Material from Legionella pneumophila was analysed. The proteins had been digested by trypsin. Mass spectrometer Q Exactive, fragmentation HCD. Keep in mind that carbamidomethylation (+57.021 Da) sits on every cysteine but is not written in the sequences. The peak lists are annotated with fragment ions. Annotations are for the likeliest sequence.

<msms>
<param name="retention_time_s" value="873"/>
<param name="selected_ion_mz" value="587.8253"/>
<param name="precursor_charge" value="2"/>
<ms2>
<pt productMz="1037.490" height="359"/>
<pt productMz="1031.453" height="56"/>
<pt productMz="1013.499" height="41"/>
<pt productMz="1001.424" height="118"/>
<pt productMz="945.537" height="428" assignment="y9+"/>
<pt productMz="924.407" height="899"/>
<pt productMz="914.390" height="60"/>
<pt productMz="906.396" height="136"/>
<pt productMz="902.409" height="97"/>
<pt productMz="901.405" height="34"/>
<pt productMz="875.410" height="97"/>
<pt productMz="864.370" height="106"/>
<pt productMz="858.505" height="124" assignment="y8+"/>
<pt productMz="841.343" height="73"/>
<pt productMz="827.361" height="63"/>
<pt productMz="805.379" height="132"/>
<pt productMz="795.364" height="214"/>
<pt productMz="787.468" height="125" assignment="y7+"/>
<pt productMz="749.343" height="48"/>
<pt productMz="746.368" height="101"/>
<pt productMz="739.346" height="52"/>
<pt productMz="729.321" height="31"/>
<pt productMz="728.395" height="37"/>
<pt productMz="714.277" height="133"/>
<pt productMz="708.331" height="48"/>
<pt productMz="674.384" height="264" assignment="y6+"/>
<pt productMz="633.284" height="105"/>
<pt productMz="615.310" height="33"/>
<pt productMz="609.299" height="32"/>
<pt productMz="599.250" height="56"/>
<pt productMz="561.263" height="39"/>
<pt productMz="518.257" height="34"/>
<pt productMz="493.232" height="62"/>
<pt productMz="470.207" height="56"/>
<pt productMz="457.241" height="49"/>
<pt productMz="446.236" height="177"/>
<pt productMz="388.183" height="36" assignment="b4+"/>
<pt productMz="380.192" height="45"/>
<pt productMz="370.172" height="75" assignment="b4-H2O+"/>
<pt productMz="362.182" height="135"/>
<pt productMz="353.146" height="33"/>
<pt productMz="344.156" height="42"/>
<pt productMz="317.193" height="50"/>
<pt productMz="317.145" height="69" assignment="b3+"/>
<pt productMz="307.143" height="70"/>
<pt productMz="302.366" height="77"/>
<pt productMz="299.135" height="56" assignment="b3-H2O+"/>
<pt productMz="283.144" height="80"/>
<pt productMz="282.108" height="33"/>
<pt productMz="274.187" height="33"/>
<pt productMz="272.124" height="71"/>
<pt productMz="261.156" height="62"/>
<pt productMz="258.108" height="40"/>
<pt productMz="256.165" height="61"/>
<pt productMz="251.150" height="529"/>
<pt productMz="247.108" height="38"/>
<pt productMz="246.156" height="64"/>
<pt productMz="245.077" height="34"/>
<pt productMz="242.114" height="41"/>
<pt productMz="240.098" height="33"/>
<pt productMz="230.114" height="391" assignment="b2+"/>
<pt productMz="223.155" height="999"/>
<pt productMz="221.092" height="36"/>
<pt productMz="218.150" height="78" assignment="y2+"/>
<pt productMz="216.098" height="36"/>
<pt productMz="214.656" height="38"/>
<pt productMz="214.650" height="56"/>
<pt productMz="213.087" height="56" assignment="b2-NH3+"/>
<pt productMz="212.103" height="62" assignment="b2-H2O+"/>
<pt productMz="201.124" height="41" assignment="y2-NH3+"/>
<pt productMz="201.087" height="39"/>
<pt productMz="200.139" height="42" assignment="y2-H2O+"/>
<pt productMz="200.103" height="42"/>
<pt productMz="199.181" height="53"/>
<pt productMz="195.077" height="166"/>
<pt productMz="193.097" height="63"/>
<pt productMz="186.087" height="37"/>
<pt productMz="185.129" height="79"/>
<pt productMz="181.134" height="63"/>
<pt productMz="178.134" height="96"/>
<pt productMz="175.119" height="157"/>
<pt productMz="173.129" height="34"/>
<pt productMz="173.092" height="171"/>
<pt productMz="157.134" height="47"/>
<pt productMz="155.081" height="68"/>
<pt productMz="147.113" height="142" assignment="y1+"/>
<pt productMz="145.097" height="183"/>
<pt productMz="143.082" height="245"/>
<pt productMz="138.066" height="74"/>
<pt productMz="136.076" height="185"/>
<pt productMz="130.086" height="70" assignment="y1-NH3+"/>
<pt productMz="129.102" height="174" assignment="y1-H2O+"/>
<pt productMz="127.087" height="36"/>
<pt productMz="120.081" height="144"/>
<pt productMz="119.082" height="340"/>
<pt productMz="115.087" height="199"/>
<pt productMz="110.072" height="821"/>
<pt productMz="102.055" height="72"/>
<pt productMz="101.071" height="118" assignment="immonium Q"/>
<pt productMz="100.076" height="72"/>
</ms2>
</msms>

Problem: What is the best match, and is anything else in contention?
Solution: TQSAISQQIAK (prob. 0.99)

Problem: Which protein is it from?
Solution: LysR family transcriptional regulator (C3928_01790, A0A2S6F7S8), residues 30 to 40; it is shared, with other genes numbering 5.

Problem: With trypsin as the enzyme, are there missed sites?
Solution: Missed cleavages: none.

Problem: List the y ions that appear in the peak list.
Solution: y1, y2, y6, y7, y8 and y9.

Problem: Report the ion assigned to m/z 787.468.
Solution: The signal at m/z 787.468 is annotated y7+: the last 7 residues (ISQQIAK), charge 1+.